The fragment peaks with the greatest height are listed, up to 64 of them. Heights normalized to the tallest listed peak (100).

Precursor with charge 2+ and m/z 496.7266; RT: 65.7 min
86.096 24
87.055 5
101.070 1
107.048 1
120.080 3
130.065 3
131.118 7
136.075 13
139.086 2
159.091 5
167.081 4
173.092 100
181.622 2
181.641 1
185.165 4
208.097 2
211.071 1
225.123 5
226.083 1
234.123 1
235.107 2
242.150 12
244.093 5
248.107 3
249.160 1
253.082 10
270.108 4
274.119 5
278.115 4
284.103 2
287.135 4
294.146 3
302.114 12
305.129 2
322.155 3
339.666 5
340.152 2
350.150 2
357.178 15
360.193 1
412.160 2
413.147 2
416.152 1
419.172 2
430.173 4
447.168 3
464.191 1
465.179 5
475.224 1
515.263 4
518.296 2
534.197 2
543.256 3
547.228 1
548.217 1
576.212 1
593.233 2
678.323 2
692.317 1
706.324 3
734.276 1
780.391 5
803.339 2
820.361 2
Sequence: LQDWYNPG, probability 95%
Modified residues: none
Monoisotopic mass: 991.4399 Da
Mass error: -1.3 ppm
Explained intensity: 74%
Backbone bonds with an ion: 5 of 7
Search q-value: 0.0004
From protein: Photosystem I chlorophyll a/b-binding protein 3-1, chloroplastic (LHCA3, Q9SY97)
Residues: 171-178
Specificity: one end was not made by the enzyme
Peaks accounted for:
- 86.096: imm(L/I)
- 87.055: imm(N)
- 101.070: imm(Q)
- 136.075: imm(Y)
- 159.091: imm(W)
- 173.092: y2
- 225.123: b2-NH3
- 242.150: b2
- 244.093: QD internal
- 270.108: y3-NH3
- 274.119: DW-CO internal
- 278.115: YN internal
- 287.135: y3
- 302.114: DW internal
- 322.155: WY-CO internal
- 340.152: b3-NH3
- 350.150: WY internal
- 357.178: b3
- 430.173: QDW internal
- 464.191: WYN internal
- 465.179: DWY internal
- 515.263: a4
- 543.256: b4
- 593.233: QDWY internal
- 678.323: a5
- 706.324: b5
- 734.276: y6-NH3
- 803.339: b6-NH3
- 820.361: b6

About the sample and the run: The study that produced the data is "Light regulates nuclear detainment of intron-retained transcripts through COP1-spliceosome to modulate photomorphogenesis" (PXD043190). The material is from Arabidopsis thaliana. The study asks how light and the E3 ligase COP1 control intron retention and nuclear detainment of intron-retained transcripts through the spliceosome during Arabidopsis seedling photomorphogenesis. For this proteomics part, tagged dominant cop1-6 suppressor proteins (DCS1–DCS6) were immunoprecipitated from overexpression lines, and co-purified proteins were identified to define the DCS interactomes and their links to the spliceosome. Digest: trypsin. MS instrument: Orbitrap Fusion | fragmentation: HCD.